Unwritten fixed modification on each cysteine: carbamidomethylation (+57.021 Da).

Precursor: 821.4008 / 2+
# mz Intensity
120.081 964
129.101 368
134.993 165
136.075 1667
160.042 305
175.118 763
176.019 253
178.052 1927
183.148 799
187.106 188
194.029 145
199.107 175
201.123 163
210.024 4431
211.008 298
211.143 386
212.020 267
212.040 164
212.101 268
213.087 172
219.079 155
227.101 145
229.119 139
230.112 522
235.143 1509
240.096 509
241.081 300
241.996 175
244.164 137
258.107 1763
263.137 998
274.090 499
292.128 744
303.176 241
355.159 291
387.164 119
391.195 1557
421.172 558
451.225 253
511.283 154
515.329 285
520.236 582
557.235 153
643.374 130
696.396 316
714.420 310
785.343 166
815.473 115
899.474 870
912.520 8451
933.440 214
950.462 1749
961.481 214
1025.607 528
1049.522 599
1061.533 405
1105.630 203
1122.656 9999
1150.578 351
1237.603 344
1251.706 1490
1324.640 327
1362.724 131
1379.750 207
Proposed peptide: VSMSSTVQGSNIFER - 0.90
Chemical formula: C68H112N20O25S
Calculated mass: 1640.7828 Da
Intensity explained: 11%
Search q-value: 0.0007
From protein: Syndecan-4 (SDC4, P31431)
Position in protein: 129-143
Order not fixed by the main ion series: V1-S2, Q8-I12, F13-E14
Ions assigned:
- immonium F, 120.081
- y1, 175.118
- b2, 187.106
- b4-H2O, 387.164
- y3, 451.225
- y8-NH3, 933.440
- y8, 950.462
- y9, 1049.522
- y10, 1150.578
- y11, 1237.603
- y12, 1324.640

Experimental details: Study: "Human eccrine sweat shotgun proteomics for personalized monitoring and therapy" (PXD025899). Source species: Homo sapiens. Cleaved with trypsin. MS used: Q Exactive Plus. Peaks come from MaxQuant's processed lists, in which most multiply charged fragments are given as 1+.